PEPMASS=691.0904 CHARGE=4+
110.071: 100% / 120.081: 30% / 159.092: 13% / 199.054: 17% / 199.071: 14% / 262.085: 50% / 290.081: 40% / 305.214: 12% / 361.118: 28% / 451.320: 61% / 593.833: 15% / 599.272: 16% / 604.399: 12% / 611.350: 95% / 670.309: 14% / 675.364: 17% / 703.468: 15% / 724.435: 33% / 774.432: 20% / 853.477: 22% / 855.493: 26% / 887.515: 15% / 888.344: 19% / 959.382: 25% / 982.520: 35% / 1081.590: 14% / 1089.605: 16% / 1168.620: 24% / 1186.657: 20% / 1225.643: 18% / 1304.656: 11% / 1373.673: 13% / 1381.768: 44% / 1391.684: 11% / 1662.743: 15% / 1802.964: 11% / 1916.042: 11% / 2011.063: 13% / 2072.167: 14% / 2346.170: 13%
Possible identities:
#1 C(+57.02)EAFGWHAIIVDGHSVEELC(+57.02)K(+304.21)	0.99
PTMs: carbamidomethylation on C1, carbamidomethylation on C20 and a TMTpro tag on K21
Elemental formula: C116[13C]7H186N30[15N]2O36S2
Theoretical neutral mass: 2760.3324 Da
Error: +0.0 ppm
Share of listed intensity explained: 64%
Bonds covered: 12 of 20
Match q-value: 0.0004
Protein match: Transketolase (Tkt, P50137)
Location: 206-226
Taxon: Rattus norvegicus
Order not fixed by the main ion series: C1-E2, F4-W6, I9-H14
Interpreted peaks:
110.071: 100% imm H / 120.081: 30% imm F / 159.092: 13% imm W / 199.054: 17% n/a / 199.071: 14% n/a / 262.085: 50% a2 / 290.081: 40% b2 / 305.214: 12% whole tag / 361.118: 28% b3 / 451.320: 61% y1 / 593.833: 15% n/a / 599.272: 16% n/a / 604.399: 12% n/a / 611.350: 95% y2 / 670.309: 14% n/a / 675.364: 17% n/a / 703.468: 15% n/a / 724.435: 33% y3 / 774.432: 20% n/a / 853.477: 22% y4 / 855.493: 26% n/a / 887.515: 15% n/a / 888.344: 19% b7 / 959.382: 25% b8 / 982.520: 35% y5 / 1081.590: 14% y6 / 1089.605: 16% n/a / 1168.620: 24% y7 / 1186.657: 20% n/a / 1225.643: 18% n/a / 1304.656: 11% n/a / 1373.673: 13% n/a / 1381.768: 44% n/a / 1391.684: 11% n/a / 1662.743: 15% b15-H2O / 1802.964: 11% y13 / 1916.042: 11% n/a / 2011.063: 13% y15 / 2072.167: 14% n/a / 2346.170: 13% n/a

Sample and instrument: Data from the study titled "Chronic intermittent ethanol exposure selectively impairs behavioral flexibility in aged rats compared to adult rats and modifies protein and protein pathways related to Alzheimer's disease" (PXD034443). The sample was taken from Rattus norvegicus. Sample details: material: hippocampus; time: young adult (8 weeks old at start); tmt mix: ethanol gavage and water gavage rats; fraction: 19. Digestion enzyme: trypsin. MS instrument: Q Exactive HF.